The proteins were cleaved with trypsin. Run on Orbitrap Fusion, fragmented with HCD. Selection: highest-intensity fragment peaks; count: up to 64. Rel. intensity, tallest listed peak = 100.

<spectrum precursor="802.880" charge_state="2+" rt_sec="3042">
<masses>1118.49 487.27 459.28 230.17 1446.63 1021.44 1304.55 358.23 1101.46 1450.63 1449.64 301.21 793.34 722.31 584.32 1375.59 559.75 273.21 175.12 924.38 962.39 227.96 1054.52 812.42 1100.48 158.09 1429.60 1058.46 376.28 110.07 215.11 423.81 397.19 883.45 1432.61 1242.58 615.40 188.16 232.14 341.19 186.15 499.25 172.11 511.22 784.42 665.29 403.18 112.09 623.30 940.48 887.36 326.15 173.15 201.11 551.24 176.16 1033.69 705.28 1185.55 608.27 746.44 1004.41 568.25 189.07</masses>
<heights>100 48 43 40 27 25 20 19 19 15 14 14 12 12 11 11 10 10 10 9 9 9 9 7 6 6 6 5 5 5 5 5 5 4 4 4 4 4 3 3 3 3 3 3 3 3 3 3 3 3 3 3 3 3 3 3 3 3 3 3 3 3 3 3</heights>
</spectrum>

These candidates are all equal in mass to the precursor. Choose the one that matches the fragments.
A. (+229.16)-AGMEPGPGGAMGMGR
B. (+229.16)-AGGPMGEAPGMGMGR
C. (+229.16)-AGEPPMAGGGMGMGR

C: (+229.16)-AGEPPMAGGGMGMGR. How many b and y ions does each candidate match? 9 for A, 10 for B and 23 for C.

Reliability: 99%
What each peak is: y_1+ 175.12, y_2+ 232.14, y_5+ 551.24, y_6+ 608.27, y_7+ 665.29, y_8+ 722.31, y_9+ 793.34, y_10+ 924.38, y_11+ 1021.44, y_11++ 511.22, y_12+ 1118.49, y_12++ 559.75, y_14+ 1304.55, b_1+ 301.21, b_2+ 358.23, b_3+ 487.27, b_4+ 584.32, b_6+ 812.42, b_7+ 883.45, b_8+ 940.48, b_10+ 1054.52, b_11+ 1185.55, b_12+ 1242.58, y_1-NH3+ 158.09, y_2-NH3+ 215.11, y_4-NH3+ 403.18, y_8-NH3+ 705.28, y_11-NH3+ 1004.41, y_12-NH3+ 1101.46, a_1+ 273.21, a_3+ 459.28, a_6+ 784.42, int GM 189.07, int PPM 326.15, int PPMA 397.19, imm R-NH3 112.09, intact tag 230.17